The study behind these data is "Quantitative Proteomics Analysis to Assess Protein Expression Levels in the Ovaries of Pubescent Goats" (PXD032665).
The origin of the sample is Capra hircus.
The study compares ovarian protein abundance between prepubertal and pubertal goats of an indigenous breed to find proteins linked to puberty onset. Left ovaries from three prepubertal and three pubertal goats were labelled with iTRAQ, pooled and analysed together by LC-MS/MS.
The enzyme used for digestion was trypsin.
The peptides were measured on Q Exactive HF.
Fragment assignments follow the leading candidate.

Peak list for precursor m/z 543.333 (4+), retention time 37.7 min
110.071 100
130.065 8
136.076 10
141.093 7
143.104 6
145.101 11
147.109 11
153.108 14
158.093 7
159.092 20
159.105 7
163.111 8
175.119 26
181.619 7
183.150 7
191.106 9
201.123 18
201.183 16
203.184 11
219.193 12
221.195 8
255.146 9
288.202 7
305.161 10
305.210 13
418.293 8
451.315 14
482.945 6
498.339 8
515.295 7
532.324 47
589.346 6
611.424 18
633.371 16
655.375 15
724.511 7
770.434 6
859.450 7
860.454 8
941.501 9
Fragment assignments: H immonium at 110.071, y(1)-NH3 at 158.093, y(1) at 175.119, y(2)-NH3 at 255.146, whole tag at 305.210, b(1) at 418.293, b(7) 3+ at 482.945, y(4) at 498.339, b(5)-NH3 2+ at 589.346, y(5) at 611.424, b(6) 2+ at 655.375, y(6) at 724.511
First choice: (+304.21)-ISK(+304.21)EQDHIIIIPR [firm, 99%]
Mods: an iTRAQ 8-plex tag on the N-terminus and an iTRAQ 8-plex tag on K3; Theoretical neutral mass: 2169.3095 Da; Intensity explained: 41%; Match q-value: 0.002; Order taken from the database: S2-D6, I10-P12